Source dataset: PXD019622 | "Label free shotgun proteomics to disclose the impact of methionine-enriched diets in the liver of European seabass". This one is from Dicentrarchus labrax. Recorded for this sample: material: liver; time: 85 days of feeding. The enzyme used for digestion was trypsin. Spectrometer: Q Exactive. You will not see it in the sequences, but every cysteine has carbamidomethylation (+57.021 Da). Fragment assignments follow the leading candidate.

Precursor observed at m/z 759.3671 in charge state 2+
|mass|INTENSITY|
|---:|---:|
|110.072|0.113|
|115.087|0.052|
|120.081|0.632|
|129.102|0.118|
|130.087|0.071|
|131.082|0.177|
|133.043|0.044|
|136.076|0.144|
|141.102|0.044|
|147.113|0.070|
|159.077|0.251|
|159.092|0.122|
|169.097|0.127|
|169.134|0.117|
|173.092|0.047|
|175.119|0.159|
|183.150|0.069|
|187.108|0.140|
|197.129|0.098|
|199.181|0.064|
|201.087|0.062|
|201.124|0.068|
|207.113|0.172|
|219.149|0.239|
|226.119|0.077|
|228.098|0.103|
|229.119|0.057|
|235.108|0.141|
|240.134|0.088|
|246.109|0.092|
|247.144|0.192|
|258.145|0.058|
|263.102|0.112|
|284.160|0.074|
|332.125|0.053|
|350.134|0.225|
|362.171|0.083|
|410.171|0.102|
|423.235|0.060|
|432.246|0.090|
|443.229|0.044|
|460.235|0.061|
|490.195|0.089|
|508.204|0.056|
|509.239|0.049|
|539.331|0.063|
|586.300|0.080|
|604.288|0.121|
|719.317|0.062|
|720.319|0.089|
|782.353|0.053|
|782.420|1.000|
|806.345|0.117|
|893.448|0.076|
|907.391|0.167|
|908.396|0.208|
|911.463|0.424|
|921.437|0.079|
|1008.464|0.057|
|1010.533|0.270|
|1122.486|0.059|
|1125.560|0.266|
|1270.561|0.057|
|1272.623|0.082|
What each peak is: y1 +R = 175.12, y3 +TF = 423.24, y4 +Y = 586.30, y6 +PV = 782.42, y7 +E = 911.46, y8 +V = 1010.53, y9 +D = 1125.56, y10 +F = 1272.62, b2 +SA = 159.08, b3 +S = 246.11, b5 +FD = 508.20, y7-H2O = 893.45, b3-H2O = 228.10, b5-H2O = 490.20, a2 = 131.08, internal PV-CO = 169.13, internal PV = 197.13, internal VE-CO = 201.12, internal SF-CO = 207.11, internal VE = 229.12, internal SF = 235.11, internal FD = 263.10, internal SFD-H2O = 332.13, internal SFD = 350.13, internal FDV = 362.17, imm. F = 120.08, imm. Y = 136.08
Leading candidate: SASFDVEPVYTFR
Confidence: 0.99
Error: -0.1 ppm; Explained intensity: 60%; Bonds covered: 9 of 12; Protein's organism: Dicentrarchus labrax; Order taken from the database: S1-A2, P8-V9, T11-F12